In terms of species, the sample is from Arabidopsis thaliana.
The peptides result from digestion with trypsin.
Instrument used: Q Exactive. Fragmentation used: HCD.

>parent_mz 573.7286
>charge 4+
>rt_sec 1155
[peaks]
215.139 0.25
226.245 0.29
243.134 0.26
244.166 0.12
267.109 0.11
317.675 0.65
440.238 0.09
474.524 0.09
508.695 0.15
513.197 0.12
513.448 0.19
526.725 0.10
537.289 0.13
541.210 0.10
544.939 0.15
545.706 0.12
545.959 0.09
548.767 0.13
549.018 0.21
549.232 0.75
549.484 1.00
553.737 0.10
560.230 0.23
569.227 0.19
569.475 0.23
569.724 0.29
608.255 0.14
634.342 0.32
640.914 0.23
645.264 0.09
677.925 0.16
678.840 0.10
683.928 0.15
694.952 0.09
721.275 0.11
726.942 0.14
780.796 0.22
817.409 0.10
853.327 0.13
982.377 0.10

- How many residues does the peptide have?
  A total of 18 residues.

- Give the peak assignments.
  440.238 y3 | 537.289 y4 | 634.342 y5 | 317.675 y5(2+) | 526.725 y8(2+) | 640.914 y15(3+) | 683.928 y16(3+) | 513.197 y16(4+) | 726.942 y17(3+) | 243.134 b2 | 853.327 b7 | 982.377 b8 | 817.409 y7-H3PO4 | 721.275 b6-NH3 | 780.796 b13-H3PO4(2+) | 215.139 a2 | 549.232 precursor-H3PO4(4+) | 569.227 precursor-H2O(4+) | 569.475 precursor-NH3(4+) | 267.109 int. EH | 513.448 y16(4+)+i | 549.484 precursor-H3PO4(4+)+i | 569.724 precursor-NH3(4+)+i

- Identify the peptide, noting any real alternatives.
  LEEHNDDEEEHNS[Phospho]PPHQR
Probability correct: 0.99
Close rivals: n/a